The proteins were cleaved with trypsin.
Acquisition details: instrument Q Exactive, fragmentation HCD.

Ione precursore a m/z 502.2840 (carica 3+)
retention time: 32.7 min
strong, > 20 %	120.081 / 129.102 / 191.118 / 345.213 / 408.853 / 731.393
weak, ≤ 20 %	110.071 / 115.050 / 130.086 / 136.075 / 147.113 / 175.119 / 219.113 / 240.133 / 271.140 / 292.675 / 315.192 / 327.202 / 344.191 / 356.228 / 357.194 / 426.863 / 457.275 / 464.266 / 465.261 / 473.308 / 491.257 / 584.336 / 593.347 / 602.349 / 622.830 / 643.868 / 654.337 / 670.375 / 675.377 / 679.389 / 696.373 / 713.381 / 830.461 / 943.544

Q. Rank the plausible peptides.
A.
* FATK[+114.0429]LVEEKPTK: 99%

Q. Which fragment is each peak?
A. 120.081 -> imm F; 129.102 -> y1-H2O; 130.086 -> y1-NH3; 147.113 -> y1; 191.118 -> a2; 219.113 -> b2; 292.675 -> y5-H2O 2+; 327.202 -> y3-H2O; 344.191 -> internal-TK[+114.0429]; 345.213 -> y3; 356.228 -> internal-K[+114.0429]L; 357.194 -> y6-H2O 2+; 457.275 -> internal-TK[+114.0429]L; 473.308 -> y4; 584.336 -> y5-H2O; 593.347 -> y9 2+; 602.349 -> y5; 643.868 -> y10 2+; 675.377 -> b5; 679.389 -> y11 2+; 713.381 -> y6-H2O; 731.393 -> y6; 830.461 -> y7; 943.544 -> y8

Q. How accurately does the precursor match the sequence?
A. Calculated m/z: 502.2838; error: +0.3 ppm.

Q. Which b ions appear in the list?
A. b2 and b5.